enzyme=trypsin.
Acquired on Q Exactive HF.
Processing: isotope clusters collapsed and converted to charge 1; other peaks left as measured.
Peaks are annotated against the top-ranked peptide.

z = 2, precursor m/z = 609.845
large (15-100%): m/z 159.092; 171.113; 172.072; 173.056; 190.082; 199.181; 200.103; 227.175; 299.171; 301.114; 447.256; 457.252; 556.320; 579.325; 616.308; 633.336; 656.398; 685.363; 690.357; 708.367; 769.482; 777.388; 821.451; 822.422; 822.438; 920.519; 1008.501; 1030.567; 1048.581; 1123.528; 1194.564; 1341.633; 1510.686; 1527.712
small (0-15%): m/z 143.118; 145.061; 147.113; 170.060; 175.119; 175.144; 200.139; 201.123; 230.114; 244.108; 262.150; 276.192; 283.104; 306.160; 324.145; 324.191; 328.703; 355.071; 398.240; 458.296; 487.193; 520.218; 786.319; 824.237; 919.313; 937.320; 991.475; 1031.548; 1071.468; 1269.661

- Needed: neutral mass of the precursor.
  Computed: 1217.675 Da. Method: (m/z − 1.00728) × 2.

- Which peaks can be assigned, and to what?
  175.119 [y1]; 262.150 [y2]; 579.325 [y5]; 708.367 [y6]; 821.451 [y7]; 920.519 [y8]; 1048.581 [y9]; 171.113 [b2]; 299.171 [b3]; 398.240 [b4]; 690.357 [y6-H2O]; 1030.567 [y9-H2O]; 1031.548 [y9-NH3]; 143.118 [a2]

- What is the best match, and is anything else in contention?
  VAQVLEGFISR (99%)

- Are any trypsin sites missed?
  None were missed.

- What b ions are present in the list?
  b2, b3 and b4.

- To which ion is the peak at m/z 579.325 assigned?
  m/z 579.325: y5, the last 5 residues (GFISR), charge 1+.

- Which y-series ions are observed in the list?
  y1, y2, y5, y6, y7, y8 and y9.